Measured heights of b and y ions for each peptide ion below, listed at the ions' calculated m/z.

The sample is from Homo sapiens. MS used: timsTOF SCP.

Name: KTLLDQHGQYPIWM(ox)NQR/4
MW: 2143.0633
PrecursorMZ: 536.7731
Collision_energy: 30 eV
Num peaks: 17
343.234 82 b3
375.671 82 y5++
417.220 33 y3
447.246 57 b8++
511.275 52 b9++
564.256 71 y4
571.345 50 b5
592.807 100 b10++
641.333 52 b11++
697.875 59 b12++
699.404 78 b6
750.335 55 y5
836.462 20 b7
863.419 20 y6
893.484 23 b8
1021.543 48 b9
1184.606 41 b10

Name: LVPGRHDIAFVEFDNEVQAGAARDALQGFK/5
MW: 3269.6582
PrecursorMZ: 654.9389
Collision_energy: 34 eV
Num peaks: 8
351.203 63 y3
602.825 49 y12++
666.855 68 y13++
667.864 100 b12++
895.445 77 y17++
959.542 25 b9
1106.611 39 b10
1133.566 32 b21++

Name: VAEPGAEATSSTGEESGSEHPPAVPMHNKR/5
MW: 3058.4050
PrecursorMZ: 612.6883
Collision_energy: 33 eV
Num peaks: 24
300.155 44 b3
303.214 36 y2
391.708 57 y6++
397.208 45 b4
417.257 40 y3
441.242 44 y7++
454.230 32 b5
525.267 36 b6
525.287 58 y9++
554.316 37 y4
573.814 62 y10++
642.343 75 y11++
654.309 28 b7
685.356 27 y5
725.346 22 b8
778.891 100 y14++
782.409 35 y6
822.407 25 y15++
881.477 34 y7
886.928 40 y16++
952.515 4 y8
979.961 31 y18++
1049.567 22 y9
1146.620 28 y10

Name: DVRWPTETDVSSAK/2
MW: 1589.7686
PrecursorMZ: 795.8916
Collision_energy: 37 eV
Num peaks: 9
305.182 100 y3
371.204 77 b3
392.214 80 y4
491.282 61 y5
606.309 55 y6
884.426 45 b7
1034.500 58 y10
1199.569 31 b10
1444.670 41 b13

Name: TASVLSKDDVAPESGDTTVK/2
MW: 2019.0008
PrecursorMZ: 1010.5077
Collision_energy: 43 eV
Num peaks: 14
359.193 53 b4
448.277 100 y4
472.277 66 b5
559.309 79 b6
687.404 40 b7
707.357 37 y7
802.430 82 b8
917.457 30 b9
933.452 67 y9
1004.490 35 y10
1016.526 42 b10
1087.563 34 b11
1103.558 26 y11
1572.739 61 b16

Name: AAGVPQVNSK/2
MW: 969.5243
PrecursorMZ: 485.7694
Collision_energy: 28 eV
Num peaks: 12
143.081 24 b2
200.103 36 b3
299.171 73 b4
348.188 30 y3
447.256 62 y4
524.283 17 b6
575.315 31 y5
623.351 32 b7
672.367 100 y6
771.436 28 y7
828.457 39 y8
899.495 20 y9

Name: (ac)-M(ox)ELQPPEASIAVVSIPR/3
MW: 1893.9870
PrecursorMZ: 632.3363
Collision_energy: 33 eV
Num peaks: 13
272.172 65 y2
319.096 57 b2
385.256 50 y3
432.180 100 b3
472.288 50 y4
571.356 61 y5
619.859 97 y12++
668.385 88 y13++
670.425 95 y6
741.462 76 y7
854.546 40 y8
941.578 51 y9
954.424 90 b8

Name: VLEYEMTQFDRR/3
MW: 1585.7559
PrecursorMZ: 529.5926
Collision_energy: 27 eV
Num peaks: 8
331.220 28 y2
342.202 38 b3
446.247 36 y3
477.235 56 y7++
541.756 57 y8++
623.288 100 y9++
687.809 97 y10++
744.351 69 y11++

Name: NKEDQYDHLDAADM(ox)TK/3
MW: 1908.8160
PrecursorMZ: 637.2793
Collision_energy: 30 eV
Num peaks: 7
487.215 79 b4
515.715 79 b8++
572.257 99 b9++
581.260 39 y5
767.324 89 y7
834.346 100 y14++
880.408 56 y8

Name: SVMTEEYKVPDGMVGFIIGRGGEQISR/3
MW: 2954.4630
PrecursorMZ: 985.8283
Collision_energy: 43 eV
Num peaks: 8
548.238 72 b5
677.281 29 b6
840.344 38 b7
944.989 100 y18++
994.523 60 y19++
1067.508 58 b9
1140.102 84 y21++
1279.588 45 b11

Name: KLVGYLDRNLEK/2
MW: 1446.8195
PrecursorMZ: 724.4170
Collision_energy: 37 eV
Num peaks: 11
341.255 64 b3
389.239 24 y3
398.276 87 b4
561.340 53 b5
659.383 63 y5
774.410 58 y6
887.495 100 y7
1050.558 53 y8
1059.595 36 b9
1107.579 32 y9
1172.679 28 b10

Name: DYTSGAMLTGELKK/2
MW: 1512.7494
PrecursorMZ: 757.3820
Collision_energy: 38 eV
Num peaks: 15
279.098 7 b2
380.145 46 b3
388.292 71 y3
524.199 5 b5
574.356 43 y5
595.236 43 b6
675.404 100 y6
726.276 68 b7
788.488 48 y7
839.360 30 b8
919.528 33 y8
1047.587 61 y10
1126.472 32 b11
1134.619 12 y11
1235.666 43 y12

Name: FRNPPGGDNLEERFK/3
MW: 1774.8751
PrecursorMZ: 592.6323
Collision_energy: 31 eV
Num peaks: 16
354.687 82 y5++
418.220 80 b3
421.201 100 b8++
450.282 52 y3
478.223 63 b9++
515.273 27 b4
534.765 49 b10++
579.325 65 y4
631.312 61 y11++
679.839 64 y12++
708.367 58 y5
814.911 48 y14++
815.392 78 b14++
821.452 34 y6
841.395 48 b8
955.438 31 b9

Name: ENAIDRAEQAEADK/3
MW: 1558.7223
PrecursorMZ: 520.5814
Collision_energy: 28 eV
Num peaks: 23
231.613 42 y4++
244.093 12 b2
262.140 15 y2
267.132 24 y5++
315.130 12 b3
333.177 31 y3
428.214 18 b4
450.215 24 b8++
462.219 29 y4
509.252 49 y9++
533.257 42 y5
543.241 7 b5
566.765 100 y10++
623.307 60 y11++
658.826 79 y12++
661.315 17 y6
707.316 6 b13++
715.847 33 y13++
770.379 9 b7
790.358 13 y7
861.395 12 y8
899.422 13 b8
1098.517 16 b10